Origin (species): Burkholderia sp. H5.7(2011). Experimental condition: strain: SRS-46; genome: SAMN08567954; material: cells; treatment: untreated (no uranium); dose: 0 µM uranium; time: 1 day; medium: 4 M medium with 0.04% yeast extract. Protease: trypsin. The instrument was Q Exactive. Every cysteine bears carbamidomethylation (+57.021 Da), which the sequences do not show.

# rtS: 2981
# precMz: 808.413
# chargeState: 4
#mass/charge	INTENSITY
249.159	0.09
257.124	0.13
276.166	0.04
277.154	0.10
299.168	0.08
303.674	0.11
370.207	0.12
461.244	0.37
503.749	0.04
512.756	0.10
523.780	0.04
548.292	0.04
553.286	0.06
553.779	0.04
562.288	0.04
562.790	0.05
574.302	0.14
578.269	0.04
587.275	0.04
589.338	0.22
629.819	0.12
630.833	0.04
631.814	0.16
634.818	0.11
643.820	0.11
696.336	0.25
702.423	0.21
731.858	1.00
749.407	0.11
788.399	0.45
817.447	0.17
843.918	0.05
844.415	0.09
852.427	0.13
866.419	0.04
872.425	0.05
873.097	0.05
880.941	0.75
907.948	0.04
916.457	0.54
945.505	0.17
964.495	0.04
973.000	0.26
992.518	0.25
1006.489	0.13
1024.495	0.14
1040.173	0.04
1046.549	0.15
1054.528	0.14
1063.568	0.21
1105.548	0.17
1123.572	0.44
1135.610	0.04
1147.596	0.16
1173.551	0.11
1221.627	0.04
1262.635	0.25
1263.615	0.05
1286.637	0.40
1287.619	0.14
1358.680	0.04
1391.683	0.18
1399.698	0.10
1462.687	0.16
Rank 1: LSETAIHNGTVYLAGQIAEDTTQDIKGQTR (prob. 0.99)
Modified residues: none | Calculated mass: 3229.6215 Da | Share of listed intensity explained: 85% | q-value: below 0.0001 | Neutral mass: 3229.623 Da | Stretches of unproven order: L1-N8, G9-T10, G27-Q28, T29-R30
Ion assignments:
249.16	internal YL-CO
257.12	internal AGQ
276.17	y2
277.15	internal YL
299.17	internal GQI
370.21	internal LAGQ
461.24	y4
503.75	b10-H2O^2
512.76	b10^2
523.78	y9^2
553.29	b11-H2O^2
553.78	b11-NH3^2
562.29	b11^2
562.79	b11^2+i
574.30	y10^2
589.34	y5
631.81	y11^2
634.82	b12-H2O^2
643.82	b12^2
696.34	y12^2
702.42	y6
731.86	y13^2
788.40	y14^2
817.45	y7
843.92	y15-NH3^2
844.42	y15-NH3^2+i
852.43	y15^2
866.42	b8
872.43	y16-NH3^2
880.94	y16^2
907.95	y17-NH3^2
916.46	y17^2
945.51	y8
964.50	y18-NH3^2
973.00	y18^2
1006.49	b10-H2O
1024.50	b10
1046.55	y9
1054.53	y19^2
1105.55	b11-H2O
1123.57	b11
1147.60	y10
1262.64	y11
1286.64	b12
1391.68	y12
1399.70	b13
1462.69	y13